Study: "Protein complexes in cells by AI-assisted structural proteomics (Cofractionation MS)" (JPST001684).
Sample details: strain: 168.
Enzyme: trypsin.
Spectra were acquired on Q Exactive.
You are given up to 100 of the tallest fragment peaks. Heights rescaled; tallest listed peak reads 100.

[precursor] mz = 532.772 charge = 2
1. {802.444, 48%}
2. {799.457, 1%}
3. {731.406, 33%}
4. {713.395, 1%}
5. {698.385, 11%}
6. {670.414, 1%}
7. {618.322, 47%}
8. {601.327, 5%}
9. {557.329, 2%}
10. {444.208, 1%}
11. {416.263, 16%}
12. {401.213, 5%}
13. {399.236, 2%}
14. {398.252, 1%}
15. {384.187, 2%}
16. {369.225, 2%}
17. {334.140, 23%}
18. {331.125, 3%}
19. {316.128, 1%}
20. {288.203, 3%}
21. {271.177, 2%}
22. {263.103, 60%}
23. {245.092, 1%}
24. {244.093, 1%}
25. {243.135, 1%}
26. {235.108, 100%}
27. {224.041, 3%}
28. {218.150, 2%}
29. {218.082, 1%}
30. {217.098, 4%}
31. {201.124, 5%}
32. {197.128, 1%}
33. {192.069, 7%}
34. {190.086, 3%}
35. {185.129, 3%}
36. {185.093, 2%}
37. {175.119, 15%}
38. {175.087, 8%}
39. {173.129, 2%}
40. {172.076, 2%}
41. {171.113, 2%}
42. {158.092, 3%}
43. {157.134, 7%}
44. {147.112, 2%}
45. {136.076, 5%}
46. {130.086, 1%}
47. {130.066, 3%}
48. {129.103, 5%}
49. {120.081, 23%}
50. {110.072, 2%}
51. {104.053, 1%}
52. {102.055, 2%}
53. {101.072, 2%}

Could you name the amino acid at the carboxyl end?
The residue is arginine (R).

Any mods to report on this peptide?
No modifications to list.

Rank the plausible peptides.
1. DFALSDQIR	99%

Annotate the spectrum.
175.119  y1
288.203  y2
416.263  y3
618.322  y5
731.406  y6
802.444  y7
263.103  b2
334.140  b3
158.092  y1-NH3
271.177  y2-NH3
398.252  y3-H2O
399.236  y3-NH3
713.395  y6-H2O
245.092  b2-H2O
316.128  b3-H2O
235.108  a2
157.134  int. AL-CO
173.129  int. LS-CO
185.129  int. AL
201.124  int. LS
244.093  int. DQ
331.125  int. SDQ
444.208  int. LSDQ
101.072  immonium Q
120.081  immonium F

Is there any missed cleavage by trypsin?
Count: 0.

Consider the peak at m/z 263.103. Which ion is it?
The m/z 263.103 peak is b2, meaning the first 2 residues (DF), charge 1+.

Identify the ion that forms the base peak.
That's a2 at m/z 235.108, in other words the first 2 residues (DF), charge 1+, minus CO.

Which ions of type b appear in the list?
b2 and b3.